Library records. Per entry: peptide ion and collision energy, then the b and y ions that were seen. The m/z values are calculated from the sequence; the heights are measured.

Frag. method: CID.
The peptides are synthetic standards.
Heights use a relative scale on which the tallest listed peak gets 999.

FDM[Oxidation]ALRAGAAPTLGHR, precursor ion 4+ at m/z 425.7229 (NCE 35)
156.5926	22 [y2++]
161.4326	1 [y4+++]
175.1190	80 [y1]
185.1033	58 [y3++]
195.1152	8 [y5+++]
227.4661	27 [y6+++]
241.6453	106 [y4++]
251.1452	4 [y7+++]
263.1026	285 [b2]
274.8242	8 [y8+++]
292.1692	29 [y5++]
312.1779	120 [y2]
317.5104	6 [y10+++]
340.6956	345 [y6++]
369.1993	999 [y3]
369.5441	999 [y11+++]
375.6838	138 [b6++]
376.2141	138 [y7++]
407.2388	277 [y12+++]
410.1380	322 [b3]
411.2024	83 [b7++]
440.2434	60 [y9++]
475.2317	252 [b9++]
475.7620	130 [y10++]
479.9296	595 [y14+++]
481.1751	31 [b4]
482.2834	348 [y4]
510.7502	381 [b10++]
518.2719	419 [y15+++]
559.2766	72 [b11++]
583.3311	121 [y5]
594.2592	64 [b5]
609.8004	392 [b12++]
645.8731	37 [y13++]
666.3425	27 [b13++]
680.3839	127 [y6]
694.8532	17 [b14++]
719.3908	4 [y14++]
750.3604	15 [b6]
751.4210	14 [y7]
763.3826	2 [b15++]
776.9043	1 [y15++]
821.3975	4 [b7]
822.4581	4 [y8]
878.4189	3 [b8]
879.4796	3 [y9]
949.4560	34 [b9]
950.5167	17 [y10]
1020.4931	59 [b10]
1218.5936	2 [b12]

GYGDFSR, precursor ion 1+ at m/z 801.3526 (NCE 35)
262.1510	16 [y2]
278.1135	31 [b3]
393.1405	18 [b4]
409.2194	999 [y3]
524.2463	57 [y4]
540.2089	82 [b5]
581.2678	74 [y5]
627.2409	45 [b6]
744.3311	33 [y6]

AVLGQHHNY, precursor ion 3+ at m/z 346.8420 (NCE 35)
171.1128	90 [b2]
182.0812	5 [y1]
217.0951	1 [y3++]
284.1969	6 [b3]
296.1241	3 [y2]
303.6715	1 [b6++]
341.2183	1 [b4]
349.6539	1 [y5++]
372.2010	2 [b7++]
378.1646	53 [y6++]
434.7067	999 [y7++]
469.2769	1 [b5]
484.2408	41 [y8++]
570.2419	1 [y4]
606.3358	1 [b6]
698.3005	1 [y5]
755.3220	1 [y6]

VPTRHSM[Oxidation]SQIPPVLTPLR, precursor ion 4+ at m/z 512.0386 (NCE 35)
175.1190	45 [y1]
193.1315	26 [y3++]
197.1284	20 [b2]
243.6554	44 [y4++]
275.8061	13 [b7+++]
288.2030	39 [y2]
296.1717	15 [b5++]
298.1761	15 [b3]
300.1974	63 [y5++]
304.8167	7 [b8+++]
347.5029	14 [b9+++]
349.7316	18 [y6++]
385.1976	239 [b10+++]
385.2558	239 [y3]
398.2580	62 [y7++]
413.2054	41 [b7++]
417.5485	638 [b11+++]
446.7844	447 [y8++]
449.8994	624 [b12+++]
454.2773	69 [b4]
456.7214	192 [b8++]
482.9222	457 [b13+++]
486.3035	344 [y4]
503.3264	534 [y9++]
520.6169	127 [b14+++]
520.7507	127 [b9++]
531.2924	33 [y14+++]
554.2995	175 [b15+++]
567.3557	68 [y10++]
577.2928	999 [b10++]
583.3260	53 [y15+++]
591.3362	65 [b5]
599.3875	349 [y5]
624.3451	54 [b17+++]
625.8192	98 [b11++]
649.3595	32 [y17+++]
674.3455	42 [b12++]
678.3682	31 [b6]
684.3894	73 [y12++]
698.4559	64 [y6]
723.8798	624 [b13++]
780.4218	220 [b14++]
795.5087	69 [y7]
796.4349	30 [y14++]
825.4036	4 [b7]
830.9456	34 [b15++]
874.4854	6 [y15++]
879.4720	3 [b16++]
892.5615	25 [y8]
912.4356	3 [b8]
973.5356	1 [y17++]
1153.5782	6 [b10]

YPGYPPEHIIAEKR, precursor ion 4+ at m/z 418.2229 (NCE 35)
152.1106	3 [y2++]
168.4361	1 [y4+++]
175.1190	13 [y1]
206.1308	1 [y5+++]
252.1505	2 [y4++]
261.1234	53 [b2]
289.5117	46 [y7+++]
303.2139	31 [y2]
308.6925	10 [y5++]
318.1448	36 [b3]
332.5259	1 [y8+++]
365.2345	31 [y6++]
397.2278	490 [y10+++]
432.2565	14 [y3]
433.7640	68 [y7++]
451.5822	27 [y11+++]
470.5894	52 [y12+++]
471.2112	36 [b8++]
481.2082	42 [b4]
498.2853	20 [y8++]
499.2575	6 [b13+++]
503.2936	999 [y4]
527.7533	10 [b9++]
546.8116	117 [y9++]
578.2609	20 [b5]
584.2953	6 [b10++]
595.3380	363 [y10++]
616.3777	29 [y5]
619.8138	3 [b11++]
675.3137	1 [b6]
676.8697	21 [y11++]
684.3351	1 [b12++]
705.3804	31 [y12++]
729.4617	6 [y6]
748.3826	1 [b13++]
804.3563	5 [b7]
866.5207	1 [y7]
941.4152	1 [b8]
995.5632	1 [y8]

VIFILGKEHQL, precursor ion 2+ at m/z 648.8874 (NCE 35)
213.1598	77 [b2]
260.1605	52 [y2]
327.6821	1 [y5++]
356.1928	6 [y6++]
360.2282	318 [b3]
386.2600	8 [b7++]
397.2194	107 [y3]
412.7349	65 [y7++]
469.2769	69 [y8++]
473.3122	318 [b4]
519.3107	81 [b9++]
526.2620	84 [y4]
542.8111	704 [y9++]
583.3400	999 [b10++]
586.3963	173 [b5]
599.3531	97 [y10++]
643.4178	1 [b6]
654.3569	29 [y5]
711.3784	799 [y6]
771.5127	26 [b7]
824.4625	526 [y7]
900.5553	98 [b8]
937.5466	197 [y8]
1037.6143	318 [b9]
1084.6150	202 [y9]
1165.6729	8 [b10]

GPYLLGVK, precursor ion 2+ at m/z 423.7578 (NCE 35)
147.1128	90 [y1]
155.0815	217 [b2]
246.1812	36 [y2]
265.1891	1 [y5++]
303.2027	436 [y3]
318.1448	271 [b3]
346.7207	209 [y6++]
395.2471	405 [y7++]
416.2867	503 [y4]
431.2289	90 [b4]
529.3708	674 [y5]
544.3130	237 [b5]
601.3344	47 [b6]
692.4341	999 [y6]
700.4028	129 [b7]
789.4869	3 [y7]

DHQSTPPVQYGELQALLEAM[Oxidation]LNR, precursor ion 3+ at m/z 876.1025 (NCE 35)
253.0931	2 [b2]
275.1443	6 [y4++]
289.1619	73 [y2]
333.6457	4 [b6++]
375.1842	1 [y6++]
381.1517	23 [b3]
382.1721	7 [b7++]
402.2459	108 [y3]
468.1837	16 [b4]
488.2682	9 [y8++]
495.7356	4 [b9++]
523.7868	17 [y9++]
549.2814	298 [y4]
569.2314	95 [b5]
577.2673	12 [b10++]
587.8161	14 [y10++]
605.7780	2 [b11++]
620.3185	410 [y5]
644.3581	5 [y11++]
666.2842	7 [b6]
670.2993	65 [b12++]
708.8794	27 [y12++]
726.8413	117 [b13++]
737.3901	21 [y13++]
749.3610	581 [y6]
763.3369	34 [b7]
790.8706	154 [b14++]
818.9218	72 [y14++]
826.3892	518 [b15++]
862.4053	421 [b8]
862.4451	421 [y7]
882.9312	107 [b16++]
882.9511	107 [y15++]
932.4853	6 [y16++]
939.4733	999 [b17++]
975.5292	234 [y8]
981.0117	16 [y17++]
990.4639	92 [b9]
1003.9945	785 [b18++]
1029.5381	353 [y18++]
1039.5131	657 [b19++]
1046.5663	141 [y9]
1113.0308	631 [b20++]
1153.5272	16 [b10]
1169.5729	773 [b21++]
1174.6249	68 [y10]
1187.6072	55 [y21++]
1210.5487	8 [b11]
1226.5942	322 [b22++]
1287.7090	39 [y11]
1339.5913	24 [b12]
1452.6754	17 [b13]
1473.7729	22 [y13]
1580.7340	15 [b14]
1636.8363	13 [y14]
1651.7711	4 [b15]
1764.8551	7 [b16]
1764.8949	7 [y15]
1877.9392	6 [b17]

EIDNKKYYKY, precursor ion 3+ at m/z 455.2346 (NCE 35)
182.0812	206 [y1]
237.1234	7 [y3++]
243.1339	30 [b2]
300.6530	4 [b5++]
310.1761	24 [y2]
318.6550	153 [y4++]
358.1609	11 [b3]
364.7005	37 [b6++]
382.7025	83 [y5++]
446.2322	31 [b7++]
446.7500	58 [y6++]
472.2038	6 [b4]
473.2395	52 [y3]
503.7715	984 [y7++]
527.7639	26 [b8++]
561.2849	630 [y8++]
591.8113	999 [b9++]
600.2988	97 [b5]
617.8270	63 [y9++]
636.3028	104 [y4]
728.3937	27 [b6]
764.3978	6 [y5]
891.4570	1 [b7]
1054.5204	5 [b8]